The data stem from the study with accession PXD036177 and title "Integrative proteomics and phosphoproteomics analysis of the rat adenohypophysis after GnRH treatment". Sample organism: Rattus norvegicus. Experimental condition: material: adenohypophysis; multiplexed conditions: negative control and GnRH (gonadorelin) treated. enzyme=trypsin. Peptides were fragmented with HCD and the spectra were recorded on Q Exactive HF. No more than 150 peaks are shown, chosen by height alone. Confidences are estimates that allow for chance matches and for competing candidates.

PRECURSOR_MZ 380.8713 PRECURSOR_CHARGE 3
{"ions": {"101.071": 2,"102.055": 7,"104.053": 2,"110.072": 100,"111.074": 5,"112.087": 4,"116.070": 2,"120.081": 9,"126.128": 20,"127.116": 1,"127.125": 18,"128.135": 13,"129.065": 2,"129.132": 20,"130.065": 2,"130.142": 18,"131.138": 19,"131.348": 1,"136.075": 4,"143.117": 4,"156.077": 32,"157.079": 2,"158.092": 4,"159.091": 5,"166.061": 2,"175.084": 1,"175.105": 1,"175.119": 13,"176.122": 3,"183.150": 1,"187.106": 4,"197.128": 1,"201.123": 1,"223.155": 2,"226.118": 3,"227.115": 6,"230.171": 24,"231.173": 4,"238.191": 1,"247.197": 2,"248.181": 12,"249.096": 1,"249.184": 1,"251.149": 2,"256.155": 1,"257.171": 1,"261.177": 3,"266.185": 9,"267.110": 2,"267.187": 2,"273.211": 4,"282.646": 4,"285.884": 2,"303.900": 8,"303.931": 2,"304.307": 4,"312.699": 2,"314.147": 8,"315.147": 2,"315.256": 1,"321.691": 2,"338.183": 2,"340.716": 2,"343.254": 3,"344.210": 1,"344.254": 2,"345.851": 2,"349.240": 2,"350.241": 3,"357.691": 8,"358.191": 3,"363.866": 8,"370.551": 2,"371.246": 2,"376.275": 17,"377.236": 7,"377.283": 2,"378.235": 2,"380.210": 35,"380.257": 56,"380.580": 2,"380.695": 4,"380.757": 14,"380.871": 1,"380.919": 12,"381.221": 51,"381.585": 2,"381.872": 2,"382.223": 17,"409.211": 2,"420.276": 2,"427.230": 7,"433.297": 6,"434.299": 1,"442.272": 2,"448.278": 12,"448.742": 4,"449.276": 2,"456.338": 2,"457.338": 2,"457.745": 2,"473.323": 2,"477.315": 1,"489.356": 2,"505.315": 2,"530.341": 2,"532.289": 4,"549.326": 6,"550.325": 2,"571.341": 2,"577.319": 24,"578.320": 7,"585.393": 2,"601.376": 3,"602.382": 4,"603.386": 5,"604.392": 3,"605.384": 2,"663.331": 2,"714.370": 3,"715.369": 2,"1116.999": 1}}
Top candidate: (+229.16)-FAEHLSAH
Confidence in the match: secure
Could also be: none found
Modifications: a TMT 6/10/11-plex tag on the N-terminus; Calculated mass: 1139.5926 Da; Bonds covered: 7 of 7; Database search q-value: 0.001; Order not shown by the fragments: none
Peak annotations: y1 at 156.077 | y2 at 227.115 | y3 at 314.147 | y4 at 427.230 | y5^2+ at 282.646 | b1 at 377.236 | b2 at 448.278 | b3 at 577.319 | b4 at 714.370 | b4^2+ at 357.691 | b6^2+ at 457.745 | y4-18 at 409.211 | b6-18^2+ at 448.742 | a1 at 349.240 | a2 at 420.276 | a3 at 549.326 | prec^3+ at 380.871 | LS internal at 201.123 | HL-28 internal at 223.155 | EH-18 internal at 249.096 | HL internal at 251.149 | EH internal at 267.110 | HLS internal at 338.183 | immonium E at 102.055 | immonium H at 110.072 | immonium F at 120.081 | tag ion at 230.171 | tag reporter at 126.128 | tag reporter at 127.125 | tag reporter at 128.135 | tag reporter at 129.132 | tag reporter at 130.142 | tag reporter at 131.138 | immonium H isotope at 111.074 | y1 isotope at 157.079 | tag ion isotope at 231.173 | y3 isotope at 315.147 | b4^2+ isotope at 358.191 | a3 isotope at 550.325 | b3 isotope at 578.320 | b4 isotope at 715.369